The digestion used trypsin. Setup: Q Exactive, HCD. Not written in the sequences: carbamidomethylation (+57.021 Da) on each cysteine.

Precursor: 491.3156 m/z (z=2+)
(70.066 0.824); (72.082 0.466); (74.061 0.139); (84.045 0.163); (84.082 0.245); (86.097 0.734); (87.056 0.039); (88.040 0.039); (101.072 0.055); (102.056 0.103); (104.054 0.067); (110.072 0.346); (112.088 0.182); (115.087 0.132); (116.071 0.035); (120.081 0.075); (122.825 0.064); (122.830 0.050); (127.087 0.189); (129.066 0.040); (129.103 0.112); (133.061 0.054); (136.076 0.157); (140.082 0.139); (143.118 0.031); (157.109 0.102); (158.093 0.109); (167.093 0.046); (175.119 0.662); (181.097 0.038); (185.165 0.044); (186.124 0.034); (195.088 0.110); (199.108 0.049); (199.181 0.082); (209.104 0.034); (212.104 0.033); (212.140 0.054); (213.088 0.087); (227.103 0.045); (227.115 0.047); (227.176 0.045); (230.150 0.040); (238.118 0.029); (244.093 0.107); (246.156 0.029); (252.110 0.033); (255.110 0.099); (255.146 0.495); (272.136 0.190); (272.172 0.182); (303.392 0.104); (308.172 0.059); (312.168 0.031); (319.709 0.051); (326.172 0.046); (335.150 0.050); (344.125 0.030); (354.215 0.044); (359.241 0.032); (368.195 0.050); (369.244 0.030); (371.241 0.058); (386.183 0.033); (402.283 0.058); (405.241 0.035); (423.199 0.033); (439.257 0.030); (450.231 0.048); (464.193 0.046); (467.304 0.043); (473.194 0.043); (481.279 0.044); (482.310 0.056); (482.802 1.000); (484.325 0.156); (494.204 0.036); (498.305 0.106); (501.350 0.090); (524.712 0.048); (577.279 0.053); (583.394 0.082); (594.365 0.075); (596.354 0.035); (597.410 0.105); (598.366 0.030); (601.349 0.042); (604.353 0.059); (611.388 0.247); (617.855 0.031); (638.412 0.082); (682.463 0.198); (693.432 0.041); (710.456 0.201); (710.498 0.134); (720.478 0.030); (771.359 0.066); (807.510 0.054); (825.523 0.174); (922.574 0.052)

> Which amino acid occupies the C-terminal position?
Arginine (R).

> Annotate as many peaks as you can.
ion	m/z
y(1) +R	175.119
y(2) +P	272.172
y(3) +V	371.241
y(4) +I	484.325
y(5) +I	597.410
y(6) +L	710.498
y(7) +D	825.523
b(2) +RD	272.136
b(4) +LI	498.305
b(5) +I	611.388
b(6) +V	710.456
b(7) +P	807.510
y(1)-H2O	157.109
y(1)-NH3	158.093
y(2)-NH3	255.146
y(3)-NH3	354.215
y(4)-NH3	467.304
b(2)-NH3	255.110
b(3)-NH3	368.195
b(4)-NH3	481.279
b(5)-NH3	594.365
b(6)-NH3	693.432
a(5)	583.394
a(6)	682.463
p-H2O++	482.310
p-NH3++	482.802
int(LI-CO)	199.181
int(LI)	227.176
imm P	70.066
imm V	72.082
imm L/I	86.097
imm D	88.040
imm R-NH3	112.088

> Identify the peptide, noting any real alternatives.
RDLIIVPR (confident, 99%)

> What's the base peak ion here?
m/z 482.802, ion p-NH3++, the whole peptide after loss of ammonia.

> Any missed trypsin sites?
Missed sites: 1, after R1.

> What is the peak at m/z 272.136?
Peak m/z 272.136 -> b(2): the first 2 residues (RD), charge 1+.